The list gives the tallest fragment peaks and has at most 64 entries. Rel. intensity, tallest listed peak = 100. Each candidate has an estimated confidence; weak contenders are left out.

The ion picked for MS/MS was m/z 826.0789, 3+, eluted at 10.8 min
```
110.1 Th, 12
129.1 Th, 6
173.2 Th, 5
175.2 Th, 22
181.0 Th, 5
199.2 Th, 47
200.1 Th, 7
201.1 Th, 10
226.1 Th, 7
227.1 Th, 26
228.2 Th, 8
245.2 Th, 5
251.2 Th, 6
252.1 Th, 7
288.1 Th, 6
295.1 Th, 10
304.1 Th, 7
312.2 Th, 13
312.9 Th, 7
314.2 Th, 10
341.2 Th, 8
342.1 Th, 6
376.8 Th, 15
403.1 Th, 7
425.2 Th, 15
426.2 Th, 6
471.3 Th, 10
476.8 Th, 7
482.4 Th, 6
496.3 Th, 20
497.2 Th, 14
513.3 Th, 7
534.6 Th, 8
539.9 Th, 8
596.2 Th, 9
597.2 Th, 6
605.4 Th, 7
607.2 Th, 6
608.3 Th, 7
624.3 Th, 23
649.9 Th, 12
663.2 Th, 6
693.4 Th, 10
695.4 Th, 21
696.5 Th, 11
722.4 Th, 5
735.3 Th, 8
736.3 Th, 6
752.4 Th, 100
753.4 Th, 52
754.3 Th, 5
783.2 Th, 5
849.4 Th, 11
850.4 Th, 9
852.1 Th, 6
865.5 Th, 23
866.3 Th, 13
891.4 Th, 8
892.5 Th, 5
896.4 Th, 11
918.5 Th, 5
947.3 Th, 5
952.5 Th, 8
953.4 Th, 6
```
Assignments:
y1 175.2
y2 312.2
y3 425.2
y4 496.3
y5 624.3
y6 695.4
y7 752.4
y7++ 376.8
y8 865.5
y9 952.5
y9++ 476.8
b2 227.1
b8 849.4
b11++ 605.4
b17++ 891.4
y2-NH3 295.1
b11-H2O++ 596.2
a2 199.2
a6 693.4
imm(H) 110.1
y6 13C 696.5
y7 13C 753.4
y8 13C 866.3
Call: LLLDEHGAC(+57.02)LSAEDSLGAQALHR (99%)
Modified residues: carbamidomethylation on C9
Calculated monoisotopic mass: 2475.2176 Da
Intensity explained: 63%
Precursor neutral mass: 2475.215 Da

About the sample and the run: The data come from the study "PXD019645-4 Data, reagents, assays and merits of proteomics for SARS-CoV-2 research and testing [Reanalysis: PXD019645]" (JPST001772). Proteins were proteolysed with trypsin. The instrument used was Orbitrap Fusion Lumos. Fragment masses are of low resolution, good to about 0.5 m/z.